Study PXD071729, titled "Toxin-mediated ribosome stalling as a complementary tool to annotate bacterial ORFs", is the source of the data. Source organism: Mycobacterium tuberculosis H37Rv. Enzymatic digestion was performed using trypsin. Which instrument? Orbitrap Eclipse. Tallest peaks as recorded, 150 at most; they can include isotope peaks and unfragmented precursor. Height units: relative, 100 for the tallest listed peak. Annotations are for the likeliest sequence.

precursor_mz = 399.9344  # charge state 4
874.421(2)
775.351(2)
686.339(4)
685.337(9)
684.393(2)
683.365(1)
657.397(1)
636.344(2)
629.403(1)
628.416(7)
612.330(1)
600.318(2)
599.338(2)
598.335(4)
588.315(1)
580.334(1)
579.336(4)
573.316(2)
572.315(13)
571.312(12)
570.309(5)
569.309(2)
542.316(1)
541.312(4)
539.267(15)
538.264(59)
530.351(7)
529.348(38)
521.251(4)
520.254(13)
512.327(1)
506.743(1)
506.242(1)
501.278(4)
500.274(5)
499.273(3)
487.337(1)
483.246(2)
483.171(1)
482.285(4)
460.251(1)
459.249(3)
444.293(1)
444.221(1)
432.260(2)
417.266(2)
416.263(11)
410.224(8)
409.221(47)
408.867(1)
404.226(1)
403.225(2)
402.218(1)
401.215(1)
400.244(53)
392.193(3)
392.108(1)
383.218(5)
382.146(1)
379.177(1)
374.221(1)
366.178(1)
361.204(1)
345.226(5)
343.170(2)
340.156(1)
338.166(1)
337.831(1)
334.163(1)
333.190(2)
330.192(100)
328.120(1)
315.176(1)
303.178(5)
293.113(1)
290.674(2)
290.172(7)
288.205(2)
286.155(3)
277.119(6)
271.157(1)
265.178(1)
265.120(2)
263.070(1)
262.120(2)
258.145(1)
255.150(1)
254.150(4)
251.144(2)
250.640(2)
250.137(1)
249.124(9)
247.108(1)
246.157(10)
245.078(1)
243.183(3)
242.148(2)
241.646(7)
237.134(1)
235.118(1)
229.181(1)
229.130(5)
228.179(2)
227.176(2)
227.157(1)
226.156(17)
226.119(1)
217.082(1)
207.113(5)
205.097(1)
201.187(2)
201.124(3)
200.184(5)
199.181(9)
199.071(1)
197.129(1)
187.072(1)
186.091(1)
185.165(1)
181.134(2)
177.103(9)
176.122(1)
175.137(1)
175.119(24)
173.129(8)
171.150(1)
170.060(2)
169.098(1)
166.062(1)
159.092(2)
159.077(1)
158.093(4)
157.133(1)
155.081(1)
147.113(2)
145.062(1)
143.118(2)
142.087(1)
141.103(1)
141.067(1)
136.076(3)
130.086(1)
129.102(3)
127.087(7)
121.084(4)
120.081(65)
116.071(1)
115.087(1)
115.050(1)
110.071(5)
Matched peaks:
  110.071 immonium H
  120.081 immonium F
  121.084 immonium F isotope
  145.062 a2
  158.093 y1-NH3
  175.119 y1
  176.122 y1 isotope
  337.831 y8+++
  338.166 y8+++ isotope
  379.177 y6-H2O++
  408.867 y11+++
  459.249 y3
  460.251 y3 isotope
  506.242 y8++
  506.743 y8++ isotope
  775.351 y6
  874.421 y7
Best match: DGEAGGVHVNSDHFR (90%)
Modifications: none | Elemental formula: C66H97N23O24 | Mass error: +0.5 ppm | Matched intensity: 15% | Bond coverage: 6 of 14 | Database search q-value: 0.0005 | Source protein: Conserved protein (Rv1117, O06569) | Position in protein: 58-72 | Organism: Mycobacterium tuberculosis | Neutral mass: 1595.708 Da